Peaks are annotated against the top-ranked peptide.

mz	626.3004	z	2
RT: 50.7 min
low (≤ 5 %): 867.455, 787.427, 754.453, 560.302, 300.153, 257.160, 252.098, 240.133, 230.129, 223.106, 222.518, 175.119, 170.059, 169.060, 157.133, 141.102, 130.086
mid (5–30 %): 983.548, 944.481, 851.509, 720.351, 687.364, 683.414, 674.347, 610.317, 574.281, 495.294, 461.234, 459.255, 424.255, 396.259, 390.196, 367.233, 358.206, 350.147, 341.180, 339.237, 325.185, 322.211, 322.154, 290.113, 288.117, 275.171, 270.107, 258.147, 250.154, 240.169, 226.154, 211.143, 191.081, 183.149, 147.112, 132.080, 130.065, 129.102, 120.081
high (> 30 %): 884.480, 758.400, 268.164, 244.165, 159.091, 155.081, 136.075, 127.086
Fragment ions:
136.075	Imm-Y
159.091	Imm-W
758.400	y7
244.165	y2
687.364	y6
459.255	y4
944.481	y8
129.102	y1-18
290.113	b3-18
574.281	y5
147.112	y1
226.154	y2-18
358.206	y3
341.180	y3-17
300.153	int. AID
130.086	y1-17
Match: GSYWAIDTNPK
Confidence in the match: very high
Alternatives: none in contention
PTMs: none | Cleavages seen: 8 of 10 | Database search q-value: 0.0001 | Order not fixed by the main ion series: G1-Y3
Probable co-eluting peptide: GPIVPLNVADQK, charge 2, m/z 625.86; its peaks: b2 155.081, b3 268.164, y2 275.171, b4 367.233, y3 390.196, y4 461.234, y5 560.302, y6 674.347, y7 787.427, y8 884.480, y9 983.548

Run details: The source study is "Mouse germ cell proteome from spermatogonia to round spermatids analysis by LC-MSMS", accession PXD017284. Material from Mus musculus was analysed. Sample details: material: male germ cells; fraction: fraction 3. The sample was digested using trypsin. Mass spectrometer Q Exactive HF, fragmentation HCD.